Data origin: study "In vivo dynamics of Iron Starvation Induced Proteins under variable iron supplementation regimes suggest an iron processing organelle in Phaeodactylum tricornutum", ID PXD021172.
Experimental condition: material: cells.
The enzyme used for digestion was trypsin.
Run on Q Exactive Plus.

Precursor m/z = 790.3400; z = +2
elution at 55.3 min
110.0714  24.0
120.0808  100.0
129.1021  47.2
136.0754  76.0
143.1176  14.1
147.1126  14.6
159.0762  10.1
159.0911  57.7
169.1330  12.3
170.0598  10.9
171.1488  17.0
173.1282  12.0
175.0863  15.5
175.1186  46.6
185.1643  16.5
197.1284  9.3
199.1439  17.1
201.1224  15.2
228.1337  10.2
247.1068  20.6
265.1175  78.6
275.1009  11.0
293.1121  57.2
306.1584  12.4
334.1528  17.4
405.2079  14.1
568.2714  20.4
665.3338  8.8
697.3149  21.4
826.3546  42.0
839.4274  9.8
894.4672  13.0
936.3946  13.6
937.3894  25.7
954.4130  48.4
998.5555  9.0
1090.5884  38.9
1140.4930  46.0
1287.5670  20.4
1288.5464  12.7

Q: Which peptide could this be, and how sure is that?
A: EYFWQEEYTER - high, 99%

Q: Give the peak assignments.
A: y1 = 175.12, y3 = 405.21, y4 = 568.27, y5 = 697.31, y6 = 826.35, y7 = 954.41, y8 = 1140.49, y9 = 1287.57, b2 = 293.11, y7-NH3 = 937.39, b2-H2O = 275.10, a2 = 265.12, internal FW-CO = 306.16, internal FW = 334.15, Imm-F = 120.08, Imm-Y = 136.08, Imm-W = 159.09